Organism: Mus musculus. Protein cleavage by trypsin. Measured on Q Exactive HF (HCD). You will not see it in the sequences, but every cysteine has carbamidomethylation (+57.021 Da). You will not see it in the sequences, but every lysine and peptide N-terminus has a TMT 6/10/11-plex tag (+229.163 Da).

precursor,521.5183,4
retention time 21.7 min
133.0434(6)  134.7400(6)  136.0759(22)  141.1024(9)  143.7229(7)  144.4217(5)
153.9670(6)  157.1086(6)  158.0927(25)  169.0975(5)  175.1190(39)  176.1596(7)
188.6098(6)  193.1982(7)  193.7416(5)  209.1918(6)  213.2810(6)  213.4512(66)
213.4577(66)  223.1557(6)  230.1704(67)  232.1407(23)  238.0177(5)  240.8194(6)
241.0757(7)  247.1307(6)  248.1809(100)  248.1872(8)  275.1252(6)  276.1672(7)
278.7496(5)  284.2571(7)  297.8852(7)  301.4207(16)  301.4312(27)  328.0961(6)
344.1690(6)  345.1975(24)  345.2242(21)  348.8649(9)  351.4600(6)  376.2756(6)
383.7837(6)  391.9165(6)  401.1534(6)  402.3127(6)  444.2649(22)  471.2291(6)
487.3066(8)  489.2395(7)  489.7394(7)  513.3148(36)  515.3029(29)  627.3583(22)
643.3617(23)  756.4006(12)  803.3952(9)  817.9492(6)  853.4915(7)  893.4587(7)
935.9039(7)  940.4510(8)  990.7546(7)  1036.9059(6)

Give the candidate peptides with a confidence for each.
DVAQCHLHHENPALGR [very strong, 99%]

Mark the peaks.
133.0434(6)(Imm-C(cam))  134.7400(6)(n/a)  136.0759(22)(n/a)  141.1024(9)(n/a)  143.7229(7)(n/a)  144.4217(5)(n/a)
153.9670(6)(n/a)  157.1086(6)(y1-18)  158.0927(25)(y1-17)  169.0975(5)(n/a)  175.1190(39)(y1)  176.1596(7)(n/a)
188.6098(6)(n/a)  193.1982(7)(n/a)  193.7416(5)(n/a)  209.1918(6)(n/a)  213.2810(6)(n/a)  213.4512(66)(n/a)
213.4577(66)(n/a)  223.1557(6)(n/a)  230.1704(67)(tag ion)  232.1407(23)(y2)  238.0177(5)(n/a)  240.8194(6)(n/a)
241.0757(7)(n/a)  247.1307(6)(n/a)  248.1809(100)(n/a)  248.1872(8)(n/a)  275.1252(6)(n/a)  276.1672(7)(n/a)
278.7496(5)(n/a)  284.2571(7)(n/a)  297.8852(7)(n/a)  301.4207(16)(n/a)  301.4312(27)(n/a)  328.0961(6)(n/a)
344.1690(6)(n/a)  345.1975(24)(b1)  345.2242(21)(y3)  348.8649(9)(n/a)  351.4600(6)(n/a)  376.2756(6)(n/a)
383.7837(6)(n/a)  391.9165(6)(n/a)  401.1534(6)(n/a)  402.3127(6)(n/a)  444.2649(22)(b2)  471.2291(6)(n/a)
487.3066(8)(a3)  489.2395(7)(n/a)  489.7394(7)(n/a)  513.3148(36)(y5)  515.3029(29)(b3)  627.3583(22)(y6)
643.3617(23)(b4)  756.4006(12)(y7)  803.3952(9)(b5)  817.9492(6)(n/a)  853.4915(7)(n/a)  893.4587(7)(y8)
935.9039(7)(n/a)  940.4510(8)(b6)  990.7546(7)(n/a)  1036.9059(6)(n/a)

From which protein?
IQ motif and SEC7 domain-containing protein 2 (Iqsec2, Q5DU25), residues 153 to 168.

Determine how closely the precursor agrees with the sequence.
The error is +2.9 ppm relative to the theoretical m/z of 521.5168.